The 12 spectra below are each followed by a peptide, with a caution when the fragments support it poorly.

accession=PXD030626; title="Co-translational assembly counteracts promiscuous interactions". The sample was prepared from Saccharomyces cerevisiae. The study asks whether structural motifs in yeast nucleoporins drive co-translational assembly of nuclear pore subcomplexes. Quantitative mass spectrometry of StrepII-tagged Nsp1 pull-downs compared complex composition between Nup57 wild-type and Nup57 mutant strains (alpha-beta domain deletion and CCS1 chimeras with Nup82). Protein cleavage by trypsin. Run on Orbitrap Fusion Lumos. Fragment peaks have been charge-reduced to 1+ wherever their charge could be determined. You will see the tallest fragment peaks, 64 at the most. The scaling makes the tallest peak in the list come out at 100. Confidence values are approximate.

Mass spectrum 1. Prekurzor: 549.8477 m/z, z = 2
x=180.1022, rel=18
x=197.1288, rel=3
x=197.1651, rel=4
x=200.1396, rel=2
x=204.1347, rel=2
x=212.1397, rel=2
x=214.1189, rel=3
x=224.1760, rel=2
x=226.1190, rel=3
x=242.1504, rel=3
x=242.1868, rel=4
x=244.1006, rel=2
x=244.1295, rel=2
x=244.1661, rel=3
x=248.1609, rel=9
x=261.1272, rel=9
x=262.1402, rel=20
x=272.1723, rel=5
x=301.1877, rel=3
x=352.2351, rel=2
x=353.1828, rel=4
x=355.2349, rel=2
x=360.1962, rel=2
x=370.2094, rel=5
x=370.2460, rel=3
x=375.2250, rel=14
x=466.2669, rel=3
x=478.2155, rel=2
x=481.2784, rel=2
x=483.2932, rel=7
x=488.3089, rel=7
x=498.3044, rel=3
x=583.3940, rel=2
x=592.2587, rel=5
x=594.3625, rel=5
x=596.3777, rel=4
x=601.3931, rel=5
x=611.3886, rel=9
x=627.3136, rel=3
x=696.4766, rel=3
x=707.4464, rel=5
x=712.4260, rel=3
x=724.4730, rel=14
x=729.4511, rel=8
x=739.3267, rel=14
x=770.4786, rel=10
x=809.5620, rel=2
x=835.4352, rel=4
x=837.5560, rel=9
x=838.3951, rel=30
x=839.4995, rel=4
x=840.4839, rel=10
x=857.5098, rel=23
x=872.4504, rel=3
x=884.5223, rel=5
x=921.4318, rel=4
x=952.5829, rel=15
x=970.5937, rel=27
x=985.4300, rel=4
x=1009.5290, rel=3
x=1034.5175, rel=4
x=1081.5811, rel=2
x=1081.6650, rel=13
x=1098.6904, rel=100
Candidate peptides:
1) KLQQLILDK	99%
Peak annotations:
* 1098.6904 = p
* 970.5937 = y8
* 857.5098 = y7
* 262.1402 = y2
* 952.5829 = b8
* 375.2250 = y3
* 724.4730 = b6
* 840.4839 = y7-NH3
* 611.3886 = b5
* 837.5560 = b7
* 729.4511 = y6
* 483.2932 = int LQQL
* 488.3089 = y4
* 370.2094 = int LQQ
* 601.3931 = y5
* 707.4464 = b6-NH3
* 594.3625 = b5-NH3
* 839.4995 = y7-H2O
* 242.1868 = b2
* 696.4766 = a6
* 370.2460 = b3
* 498.3044 = b4
* 712.4260 = y6-NH3
* 244.1295 = y2-H2O
* 481.2784 = b4-NH3
* 809.5620 = a7
* 352.2351 = b3-H2O
* 355.2349 = int QLI
* 583.3940 = a5
* 224.1760 = b2-H2O

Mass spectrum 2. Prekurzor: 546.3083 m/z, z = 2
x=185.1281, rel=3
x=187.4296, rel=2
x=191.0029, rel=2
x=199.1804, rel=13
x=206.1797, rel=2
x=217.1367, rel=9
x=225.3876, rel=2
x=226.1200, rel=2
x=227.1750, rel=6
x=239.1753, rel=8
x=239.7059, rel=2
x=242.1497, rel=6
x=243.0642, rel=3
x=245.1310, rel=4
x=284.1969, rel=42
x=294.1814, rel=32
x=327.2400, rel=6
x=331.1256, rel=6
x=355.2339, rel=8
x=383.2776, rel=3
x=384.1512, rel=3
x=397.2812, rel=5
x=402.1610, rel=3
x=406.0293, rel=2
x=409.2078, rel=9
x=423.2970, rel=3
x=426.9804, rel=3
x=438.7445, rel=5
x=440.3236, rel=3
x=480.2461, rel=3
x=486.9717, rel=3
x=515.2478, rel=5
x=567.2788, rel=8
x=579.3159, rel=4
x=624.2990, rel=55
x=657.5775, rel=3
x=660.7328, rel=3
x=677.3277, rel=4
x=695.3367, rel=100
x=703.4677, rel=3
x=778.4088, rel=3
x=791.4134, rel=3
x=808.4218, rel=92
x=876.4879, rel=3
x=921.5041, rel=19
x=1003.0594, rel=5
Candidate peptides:
1) GLILAGSADFK	99%
Peak annotations:
* 695.3367 = y7
* 808.4218 = y8
* 624.2990 = y6
* 284.1969 = b3
* 294.1814 = y2
* 921.5041 = y9
* 199.1804 = int LI-CO
* 409.2078 = y3
* 567.2788 = y5
* 355.2339 = int ILAG
* 331.1256 = int GSAD
* 242.1497 = int LAG
* 227.1750 = int LI
* 397.2812 = b4
* 677.3277 = y7-H2O
* 480.2461 = y4
* 185.1281 = int LA

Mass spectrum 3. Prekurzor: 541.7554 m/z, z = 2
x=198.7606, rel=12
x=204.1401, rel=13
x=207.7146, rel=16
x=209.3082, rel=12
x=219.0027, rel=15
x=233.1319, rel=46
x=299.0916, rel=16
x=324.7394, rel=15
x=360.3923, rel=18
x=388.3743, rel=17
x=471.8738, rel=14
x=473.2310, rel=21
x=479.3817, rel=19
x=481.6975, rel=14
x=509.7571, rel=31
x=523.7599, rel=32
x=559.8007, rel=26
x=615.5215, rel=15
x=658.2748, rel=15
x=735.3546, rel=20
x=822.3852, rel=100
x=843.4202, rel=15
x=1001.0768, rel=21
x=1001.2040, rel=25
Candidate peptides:
1) M(ox)LSTDDKEK	90%
Peak annotations:
* 822.3852 = y7
* 233.1319 = a2
* 509.7571 = p-CH4SO^2
* 735.3546 = y6

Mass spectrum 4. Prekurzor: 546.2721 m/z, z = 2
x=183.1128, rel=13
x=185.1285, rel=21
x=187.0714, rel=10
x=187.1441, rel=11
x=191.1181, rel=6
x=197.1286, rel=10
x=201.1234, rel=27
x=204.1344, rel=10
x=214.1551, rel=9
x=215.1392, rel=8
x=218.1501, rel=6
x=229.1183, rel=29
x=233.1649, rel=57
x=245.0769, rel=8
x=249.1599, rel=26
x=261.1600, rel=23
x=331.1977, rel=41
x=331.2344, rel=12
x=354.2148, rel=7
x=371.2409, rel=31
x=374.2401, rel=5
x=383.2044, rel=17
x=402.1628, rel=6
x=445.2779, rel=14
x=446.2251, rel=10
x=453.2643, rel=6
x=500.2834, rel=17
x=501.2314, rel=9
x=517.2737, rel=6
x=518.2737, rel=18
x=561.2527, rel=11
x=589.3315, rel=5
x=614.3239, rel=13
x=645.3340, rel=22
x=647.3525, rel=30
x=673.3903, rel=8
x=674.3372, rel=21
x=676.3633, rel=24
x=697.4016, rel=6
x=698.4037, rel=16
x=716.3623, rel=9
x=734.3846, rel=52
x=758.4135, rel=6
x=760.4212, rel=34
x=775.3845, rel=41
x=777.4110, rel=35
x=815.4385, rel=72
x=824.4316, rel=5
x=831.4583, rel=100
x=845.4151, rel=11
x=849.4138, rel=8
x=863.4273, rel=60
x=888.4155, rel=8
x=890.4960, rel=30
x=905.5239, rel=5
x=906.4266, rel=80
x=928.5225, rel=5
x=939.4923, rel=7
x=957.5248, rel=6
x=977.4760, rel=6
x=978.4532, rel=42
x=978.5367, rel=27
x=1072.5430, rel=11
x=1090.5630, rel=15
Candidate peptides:
1) LDESFEPVR	99%
Peak annotations:
* 863.4273 = y7
* 734.3846 = y6
* 978.4532 = y8
* 371.2409 = y3
* 647.3525 = y5
* 229.1183 = b2
* 201.1234 = a2
* 500.2834 = y4
* 845.4151 = y7-H2O
* 354.2148 = y3-NH3

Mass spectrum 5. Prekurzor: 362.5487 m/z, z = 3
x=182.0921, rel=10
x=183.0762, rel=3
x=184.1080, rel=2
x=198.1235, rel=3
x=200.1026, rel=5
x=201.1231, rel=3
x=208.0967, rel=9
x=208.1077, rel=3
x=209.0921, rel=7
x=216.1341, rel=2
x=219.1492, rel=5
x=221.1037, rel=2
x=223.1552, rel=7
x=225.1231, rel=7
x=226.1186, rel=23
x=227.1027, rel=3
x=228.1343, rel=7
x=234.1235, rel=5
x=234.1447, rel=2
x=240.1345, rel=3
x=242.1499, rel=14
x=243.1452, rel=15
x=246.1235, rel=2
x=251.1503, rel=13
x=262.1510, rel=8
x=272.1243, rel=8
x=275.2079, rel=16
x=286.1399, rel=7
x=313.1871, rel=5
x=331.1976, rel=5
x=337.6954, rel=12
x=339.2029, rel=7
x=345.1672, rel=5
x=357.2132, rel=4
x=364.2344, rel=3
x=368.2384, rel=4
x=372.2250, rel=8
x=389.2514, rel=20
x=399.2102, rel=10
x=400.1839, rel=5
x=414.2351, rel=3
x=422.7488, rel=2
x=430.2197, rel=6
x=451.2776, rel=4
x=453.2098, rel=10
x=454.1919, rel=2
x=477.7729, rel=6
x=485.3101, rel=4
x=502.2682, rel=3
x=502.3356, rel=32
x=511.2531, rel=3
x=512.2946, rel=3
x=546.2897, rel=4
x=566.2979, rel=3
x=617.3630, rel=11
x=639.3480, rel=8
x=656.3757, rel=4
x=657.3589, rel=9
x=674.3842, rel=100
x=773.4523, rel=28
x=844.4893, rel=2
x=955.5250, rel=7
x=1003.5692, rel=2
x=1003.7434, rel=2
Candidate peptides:
1) LQAVGDLNKK	99%
Peak annotations:
* 674.3842 = y6
* 502.3356 = y4
* 773.4523 = y7
* 389.2514 = y3
* 275.2079 = y2
* 243.1452 = int NK
* 242.1499 = b2
* 337.6954 = y6^2
* 617.3630 = y5
* 657.3589 = y6-NH3
* 372.2250 = y3-NH3
* 272.1243 = int VGD
* 225.1231 = b2-NH3
* 228.1343 = int LN
* 286.1399 = int GDL
* 955.5250 = y9-NH3
* 477.7729 = y9-H2O^2
* 313.1871 = b3
* 400.1839 = int GDLN
* 200.1026 = int QA
* 656.3757 = y6-H2O
* 485.3101 = y4-NH3
* 414.2351 = y8-NH3^2
* 566.2979 = b6-H2O
* 422.7488 = y8^2
* 844.4893 = y8

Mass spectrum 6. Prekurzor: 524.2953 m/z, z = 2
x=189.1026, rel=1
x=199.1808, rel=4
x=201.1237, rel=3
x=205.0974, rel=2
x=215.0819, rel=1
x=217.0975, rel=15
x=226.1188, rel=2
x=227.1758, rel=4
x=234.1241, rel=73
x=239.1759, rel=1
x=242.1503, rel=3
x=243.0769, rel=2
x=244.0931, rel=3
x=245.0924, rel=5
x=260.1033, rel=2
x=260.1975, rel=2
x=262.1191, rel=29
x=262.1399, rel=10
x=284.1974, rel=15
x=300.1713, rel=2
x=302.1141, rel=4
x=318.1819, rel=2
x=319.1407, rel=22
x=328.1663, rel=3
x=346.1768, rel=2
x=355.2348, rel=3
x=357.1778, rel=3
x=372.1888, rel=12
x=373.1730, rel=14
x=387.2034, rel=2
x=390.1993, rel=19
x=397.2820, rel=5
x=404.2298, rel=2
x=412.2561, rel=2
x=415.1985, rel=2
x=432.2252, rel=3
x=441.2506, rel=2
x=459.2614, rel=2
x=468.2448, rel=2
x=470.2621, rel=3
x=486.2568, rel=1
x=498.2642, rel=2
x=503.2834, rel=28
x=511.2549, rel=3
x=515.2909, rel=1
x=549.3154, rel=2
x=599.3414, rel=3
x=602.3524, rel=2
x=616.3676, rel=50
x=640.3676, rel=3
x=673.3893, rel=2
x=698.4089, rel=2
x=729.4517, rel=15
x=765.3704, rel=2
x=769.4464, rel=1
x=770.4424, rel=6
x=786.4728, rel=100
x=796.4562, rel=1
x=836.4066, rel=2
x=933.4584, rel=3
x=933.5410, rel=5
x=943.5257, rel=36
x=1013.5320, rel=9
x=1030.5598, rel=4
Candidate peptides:
1) NFGILIQDK	99%
Peak annotations:
* 786.4728 = y7
* 234.1241 = a2
* 616.3676 = y5
* 262.1191 = b2
* 503.2834 = y4
* 319.1407 = b3
* 390.1993 = y3
* 729.4517 = y6
* 284.1974 = int GIL
* 373.1730 = y3-NH3
* 372.1888 = y3-H2O
* 262.1399 = y2
* 245.0924 = b2-NH3
* 933.5410 = y8
* 397.2820 = int GILI
* 199.1808 = int IL-CO
* 302.1141 = b3-NH3
* 227.1758 = int IL
* 432.2252 = b4
* 599.3414 = y5-NH3
* 357.1778 = int IQD
* 244.0931 = int QD
* 470.2621 = int LIQD
* 355.2348 = int LIQ
* 242.1503 = int IQ
* 318.1819 = int FGI
* 415.1985 = b4-NH3
* 404.2298 = a4
* 300.1713 = y5-NH3^2
* 205.0974 = int FG
* 769.4464 = y7-NH3
* 515.2909 = p-H2O^2
* 486.2568 = y4-NH3

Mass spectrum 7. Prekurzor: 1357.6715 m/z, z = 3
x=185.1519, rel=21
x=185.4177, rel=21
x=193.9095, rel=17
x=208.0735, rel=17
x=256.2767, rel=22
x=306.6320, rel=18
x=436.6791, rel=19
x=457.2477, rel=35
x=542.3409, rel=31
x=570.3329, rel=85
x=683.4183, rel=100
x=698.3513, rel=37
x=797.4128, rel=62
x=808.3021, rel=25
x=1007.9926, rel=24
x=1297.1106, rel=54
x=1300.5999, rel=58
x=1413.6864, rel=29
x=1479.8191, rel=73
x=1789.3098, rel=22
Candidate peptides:
1) IPM[+15.9949]VLIPATLSNNVPGTEYSLGSDTALNALM[+15.9949]EYCDVVK	60%
2) anything else	40%
Peak annotations:
* 683.4183 = b6
* 570.3329 = b5
* 1479.8191 = b14
* 1300.5999 = y11
* 457.2477 = b4
* 542.3409 = a5
* 1413.6864 = y12

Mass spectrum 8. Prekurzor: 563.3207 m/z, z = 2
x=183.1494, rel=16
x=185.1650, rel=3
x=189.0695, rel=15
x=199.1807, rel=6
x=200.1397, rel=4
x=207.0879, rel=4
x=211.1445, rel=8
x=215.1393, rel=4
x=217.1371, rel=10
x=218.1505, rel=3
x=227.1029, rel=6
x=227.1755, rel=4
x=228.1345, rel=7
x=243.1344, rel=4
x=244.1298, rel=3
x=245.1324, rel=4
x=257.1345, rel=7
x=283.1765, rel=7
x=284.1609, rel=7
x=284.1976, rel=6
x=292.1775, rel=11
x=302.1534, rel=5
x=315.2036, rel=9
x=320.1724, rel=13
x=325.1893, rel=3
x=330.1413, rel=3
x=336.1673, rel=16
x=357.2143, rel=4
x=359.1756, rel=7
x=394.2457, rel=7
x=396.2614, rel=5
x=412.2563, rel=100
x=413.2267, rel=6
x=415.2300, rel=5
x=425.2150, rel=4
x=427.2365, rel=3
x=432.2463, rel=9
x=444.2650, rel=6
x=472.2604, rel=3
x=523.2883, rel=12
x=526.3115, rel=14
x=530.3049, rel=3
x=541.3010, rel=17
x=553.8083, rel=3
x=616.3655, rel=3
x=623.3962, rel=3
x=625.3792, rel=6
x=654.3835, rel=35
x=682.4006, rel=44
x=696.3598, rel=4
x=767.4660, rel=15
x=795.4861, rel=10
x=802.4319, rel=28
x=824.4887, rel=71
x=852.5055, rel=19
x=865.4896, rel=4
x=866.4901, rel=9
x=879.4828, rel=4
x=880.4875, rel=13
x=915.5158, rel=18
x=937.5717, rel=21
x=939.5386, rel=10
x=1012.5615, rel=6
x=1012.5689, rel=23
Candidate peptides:
1) GMLGLLEPPAK	99%
Peak annotations:
* 412.2563 = y4
* 824.4887 = y8
* 654.3835 = y6
* 937.5717 = y9
* 541.3010 = y5
* 189.0695 = b2
* 767.4660 = y7
* 523.2883 = y5-H2O
* 217.1371 = int ML-CO
* 315.2036 = y3
* 394.2457 = y4-H2O
* 359.1756 = b4
* 444.2650 = a5
* 199.1807 = int LL-CO
* 284.1976 = int LGL
* 227.1029 = int EP
* 302.1534 = b3
* 243.1344 = int LE
* 215.1393 = int LE-CO
* 227.1755 = int LL
* 200.1397 = y2-H2O
* 245.1324 = int ML
* 472.2604 = b5
* 218.1505 = y2

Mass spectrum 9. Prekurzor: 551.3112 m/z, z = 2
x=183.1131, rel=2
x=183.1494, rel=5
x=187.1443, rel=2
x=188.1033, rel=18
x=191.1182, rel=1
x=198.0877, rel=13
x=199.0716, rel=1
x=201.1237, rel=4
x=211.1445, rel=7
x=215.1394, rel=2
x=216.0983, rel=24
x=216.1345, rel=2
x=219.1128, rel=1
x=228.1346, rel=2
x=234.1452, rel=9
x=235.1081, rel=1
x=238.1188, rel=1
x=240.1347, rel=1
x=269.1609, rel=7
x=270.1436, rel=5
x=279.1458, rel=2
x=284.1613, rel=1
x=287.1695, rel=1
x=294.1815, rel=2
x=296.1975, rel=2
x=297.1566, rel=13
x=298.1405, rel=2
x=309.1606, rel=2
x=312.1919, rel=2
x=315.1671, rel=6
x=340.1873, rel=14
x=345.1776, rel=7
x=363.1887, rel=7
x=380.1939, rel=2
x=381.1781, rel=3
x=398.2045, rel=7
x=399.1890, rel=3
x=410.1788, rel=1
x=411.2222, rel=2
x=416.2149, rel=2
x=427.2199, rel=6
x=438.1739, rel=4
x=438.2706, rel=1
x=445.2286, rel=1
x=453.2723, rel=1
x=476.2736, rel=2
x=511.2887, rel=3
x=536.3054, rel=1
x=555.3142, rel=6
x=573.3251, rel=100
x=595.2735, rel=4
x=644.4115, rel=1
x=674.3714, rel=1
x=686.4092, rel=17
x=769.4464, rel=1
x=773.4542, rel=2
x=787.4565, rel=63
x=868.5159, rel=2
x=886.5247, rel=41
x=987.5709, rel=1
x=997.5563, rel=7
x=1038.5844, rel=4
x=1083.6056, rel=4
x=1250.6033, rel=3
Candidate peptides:
1) NTVTIPLESK	99%
Peak annotations:
* 573.3251 = y5
* 787.4565 = y7
* 886.5247 = y8
* 216.0983 = b2
* 188.1033 = a2
* 686.4092 = y6
* 340.1873 = int PLE
* 198.0877 = b2-H2O
* 297.1566 = b3-H2O
* 234.1452 = y2
* 211.1445 = int IP
* 398.2045 = b4-H2O
* 363.1887 = y3
* 345.1776 = y3-H2O
* 555.3142 = y5-H2O
* 315.1671 = b3
* 427.2199 = int PLES
* 183.1494 = int IP-CO
* 201.1237 = int TV
* 399.1890 = b4-NH3
* 511.2887 = b5-H2O
* 187.1443 = int TI-CO
* 215.1394 = int TI
* 183.1131 = int TV-H2O
* 298.1405 = b3-NH3
* 868.5159 = y8-H2O
* 294.1815 = int TIP-H2O
* 416.2149 = b4
* 476.2736 = y4
* 216.1345 = y2-H2O
* 312.1919 = int TIP
* 199.0716 = b2-NH3
* 287.1695 = y5^2
* 453.2723 = int IPLE
* 769.4464 = y7-H2O
* 987.5709 = y9

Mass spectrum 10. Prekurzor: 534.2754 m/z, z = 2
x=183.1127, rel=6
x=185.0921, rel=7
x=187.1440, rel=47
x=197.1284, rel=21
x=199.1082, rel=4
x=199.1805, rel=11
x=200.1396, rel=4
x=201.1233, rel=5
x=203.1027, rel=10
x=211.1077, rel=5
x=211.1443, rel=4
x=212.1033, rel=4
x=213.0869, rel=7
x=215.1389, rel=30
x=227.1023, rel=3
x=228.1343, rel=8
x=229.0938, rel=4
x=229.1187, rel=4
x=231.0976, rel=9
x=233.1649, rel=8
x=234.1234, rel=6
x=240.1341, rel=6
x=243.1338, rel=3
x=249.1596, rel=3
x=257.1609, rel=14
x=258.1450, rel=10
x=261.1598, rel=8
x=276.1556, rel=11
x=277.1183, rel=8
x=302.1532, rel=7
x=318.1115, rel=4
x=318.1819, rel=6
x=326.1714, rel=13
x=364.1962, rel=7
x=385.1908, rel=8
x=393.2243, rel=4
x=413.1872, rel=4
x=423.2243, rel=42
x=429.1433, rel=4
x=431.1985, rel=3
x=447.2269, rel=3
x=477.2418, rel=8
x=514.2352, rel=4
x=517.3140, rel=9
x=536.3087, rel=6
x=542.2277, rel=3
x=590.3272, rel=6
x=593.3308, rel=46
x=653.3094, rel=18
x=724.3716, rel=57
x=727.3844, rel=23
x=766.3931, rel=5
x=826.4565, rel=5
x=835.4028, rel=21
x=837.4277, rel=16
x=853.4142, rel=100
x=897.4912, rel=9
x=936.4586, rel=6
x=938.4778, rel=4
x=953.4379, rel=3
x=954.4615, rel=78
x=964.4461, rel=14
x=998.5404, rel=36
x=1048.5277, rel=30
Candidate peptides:
1) LTEMGIFEK	99%
Peak annotations:
* 853.4142 = y7
* 954.4615 = y8
* 724.3716 = y6
* 187.1440 = a2
* 593.3308 = y5
* 423.2243 = y3
* 215.1389 = b2
* 197.1284 = b2-H2O
* 835.4028 = y7-H2O
* 326.1714 = b3-H2O
* 276.1556 = y2
* 203.1027 = int TE-CO
* 258.1450 = y2-H2O
* 231.0976 = int TE
* 261.1598 = int IF
* 233.1649 = int IF-CO
* 277.1183 = int FE
* 213.0869 = int TE-H2O
* 302.1532 = int MGI
* 936.4586 = y8-H2O
* 536.3087 = y4
* 318.1819 = int GIF
* 514.2352 = b5-H2O
* 318.1115 = int EMG
* 447.2269 = int GIFE
* 431.1985 = int EMGI

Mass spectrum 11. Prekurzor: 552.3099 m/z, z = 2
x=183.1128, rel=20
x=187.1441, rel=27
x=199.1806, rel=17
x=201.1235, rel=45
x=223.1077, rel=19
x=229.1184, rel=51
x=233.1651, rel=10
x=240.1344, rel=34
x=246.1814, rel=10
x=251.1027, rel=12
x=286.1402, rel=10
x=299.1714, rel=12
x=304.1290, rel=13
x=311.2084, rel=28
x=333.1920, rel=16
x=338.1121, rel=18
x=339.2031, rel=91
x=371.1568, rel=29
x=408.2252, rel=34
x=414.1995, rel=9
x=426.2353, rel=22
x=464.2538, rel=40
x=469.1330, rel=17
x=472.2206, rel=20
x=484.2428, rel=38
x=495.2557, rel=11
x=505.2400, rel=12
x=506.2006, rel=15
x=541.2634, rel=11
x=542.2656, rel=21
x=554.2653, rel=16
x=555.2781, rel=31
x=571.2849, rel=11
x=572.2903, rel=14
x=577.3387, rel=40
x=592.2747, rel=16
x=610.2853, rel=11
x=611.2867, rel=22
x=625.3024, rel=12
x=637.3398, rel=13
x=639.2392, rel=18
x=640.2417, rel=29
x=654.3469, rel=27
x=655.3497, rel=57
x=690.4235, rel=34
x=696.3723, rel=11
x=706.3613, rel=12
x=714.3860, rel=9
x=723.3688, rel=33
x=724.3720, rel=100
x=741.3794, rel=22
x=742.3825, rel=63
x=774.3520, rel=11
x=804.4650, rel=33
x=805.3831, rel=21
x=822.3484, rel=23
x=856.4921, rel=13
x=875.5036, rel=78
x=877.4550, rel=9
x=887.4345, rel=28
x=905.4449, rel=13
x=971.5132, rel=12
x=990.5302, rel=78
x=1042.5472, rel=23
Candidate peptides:
1) LDANLLSMVK	99%
Peak annotations:
* 990.5302 = y9
* 875.5036 = y8
* 229.1184 = b2
* 201.1235 = a2
* 577.3387 = y5
* 464.2538 = y4
* 690.4235 = y6
* 804.4650 = y7
* 299.1714 = int ANL
* 246.1814 = y2
* 414.1995 = b4

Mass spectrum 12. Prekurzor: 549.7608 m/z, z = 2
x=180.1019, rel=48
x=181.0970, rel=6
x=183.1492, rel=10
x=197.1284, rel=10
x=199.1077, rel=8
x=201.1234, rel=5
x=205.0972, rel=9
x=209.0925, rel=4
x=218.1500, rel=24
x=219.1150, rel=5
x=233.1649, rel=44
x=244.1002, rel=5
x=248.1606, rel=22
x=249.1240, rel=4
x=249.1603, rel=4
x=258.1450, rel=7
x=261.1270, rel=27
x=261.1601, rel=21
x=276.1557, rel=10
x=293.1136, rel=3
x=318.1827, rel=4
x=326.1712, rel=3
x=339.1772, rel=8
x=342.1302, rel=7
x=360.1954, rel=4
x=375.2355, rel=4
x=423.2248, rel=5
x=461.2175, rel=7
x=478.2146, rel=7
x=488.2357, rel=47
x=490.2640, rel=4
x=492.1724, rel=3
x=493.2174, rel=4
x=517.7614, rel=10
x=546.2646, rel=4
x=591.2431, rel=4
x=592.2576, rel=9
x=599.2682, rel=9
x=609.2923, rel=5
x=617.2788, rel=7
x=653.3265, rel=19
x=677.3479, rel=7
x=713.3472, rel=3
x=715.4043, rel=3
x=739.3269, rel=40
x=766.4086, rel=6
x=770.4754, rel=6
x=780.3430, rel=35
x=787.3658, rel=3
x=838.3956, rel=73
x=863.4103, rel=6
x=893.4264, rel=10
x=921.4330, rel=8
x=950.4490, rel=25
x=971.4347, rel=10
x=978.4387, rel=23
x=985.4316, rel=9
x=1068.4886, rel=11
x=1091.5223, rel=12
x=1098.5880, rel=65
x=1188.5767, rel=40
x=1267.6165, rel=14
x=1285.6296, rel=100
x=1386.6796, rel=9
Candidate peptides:
1) LM(ox)VFNDDTK	99%
Peak annotations:
* 838.3956 = y7
* 739.3269 = y6
* 261.1270 = b2
* 248.1606 = y2
* 517.7614 = p-CH4SO^2
* 197.1284 = b2-CH4SO
* 592.2576 = y5
* 985.4316 = y8
* 921.4330 = y8-CH4SO
* 478.2146 = y4
* 461.2175 = y8-CH4SO^2
* 493.2174 = y8^2
* 360.1954 = b3
* 787.3658 = b7-CH4SO
* 492.1724 = int FNDD